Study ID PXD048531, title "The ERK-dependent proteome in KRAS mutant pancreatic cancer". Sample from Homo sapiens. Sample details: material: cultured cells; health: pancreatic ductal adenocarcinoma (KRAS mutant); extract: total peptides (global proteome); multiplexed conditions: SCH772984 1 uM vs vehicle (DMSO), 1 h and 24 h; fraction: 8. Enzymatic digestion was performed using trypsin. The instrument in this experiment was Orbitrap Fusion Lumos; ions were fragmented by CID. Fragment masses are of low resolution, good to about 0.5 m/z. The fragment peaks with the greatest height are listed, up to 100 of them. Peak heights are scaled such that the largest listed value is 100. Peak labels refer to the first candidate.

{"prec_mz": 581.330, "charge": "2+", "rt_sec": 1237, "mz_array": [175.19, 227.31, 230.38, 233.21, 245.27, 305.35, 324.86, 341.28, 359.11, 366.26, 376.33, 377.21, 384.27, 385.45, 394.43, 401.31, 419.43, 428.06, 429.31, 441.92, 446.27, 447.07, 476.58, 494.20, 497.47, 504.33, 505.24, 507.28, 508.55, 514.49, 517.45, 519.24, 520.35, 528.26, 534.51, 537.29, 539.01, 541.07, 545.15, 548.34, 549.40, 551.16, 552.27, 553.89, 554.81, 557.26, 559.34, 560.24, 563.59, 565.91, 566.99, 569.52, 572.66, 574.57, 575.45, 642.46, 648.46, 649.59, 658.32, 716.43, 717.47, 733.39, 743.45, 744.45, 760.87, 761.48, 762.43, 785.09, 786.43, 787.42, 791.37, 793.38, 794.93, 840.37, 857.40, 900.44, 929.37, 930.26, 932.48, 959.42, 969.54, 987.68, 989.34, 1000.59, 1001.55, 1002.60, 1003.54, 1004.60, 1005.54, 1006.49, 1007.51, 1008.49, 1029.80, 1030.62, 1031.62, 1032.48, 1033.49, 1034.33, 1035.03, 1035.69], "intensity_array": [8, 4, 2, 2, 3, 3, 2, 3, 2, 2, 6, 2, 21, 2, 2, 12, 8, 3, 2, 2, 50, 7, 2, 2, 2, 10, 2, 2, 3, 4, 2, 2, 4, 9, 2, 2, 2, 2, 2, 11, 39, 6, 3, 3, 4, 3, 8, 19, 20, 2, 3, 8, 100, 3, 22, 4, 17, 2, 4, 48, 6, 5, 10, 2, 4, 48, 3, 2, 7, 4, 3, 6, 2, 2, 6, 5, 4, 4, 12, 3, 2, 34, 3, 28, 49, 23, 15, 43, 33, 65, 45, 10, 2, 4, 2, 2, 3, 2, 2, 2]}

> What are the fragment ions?
175.19 (y1) | 446.27 (y4) | 658.32 (y6) | 786.43 (y7) | 376.33 (b1) | 504.33 (b2) | 716.43 (b4) | 900.44 (b6) | 987.68 (b7) | 572.66 (prec-H2O++) | 447.07 (y4 iso1) | 505.24 (b2 iso1) | 717.47 (b4 iso1)

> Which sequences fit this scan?
[TMTpro]-AQPDAISR
Confidence: 85%

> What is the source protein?
Myotubularin-related protein 5 (SBF1, O95248), residues 1646 to 1653.

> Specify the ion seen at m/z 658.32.
Ion: y6. m/z: 658.32. Corresponds to the last 6 residues (PDAISR), charge 1+.

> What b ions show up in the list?
b1, b2, b4, b6 and b7.

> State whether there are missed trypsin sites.
No site was missed.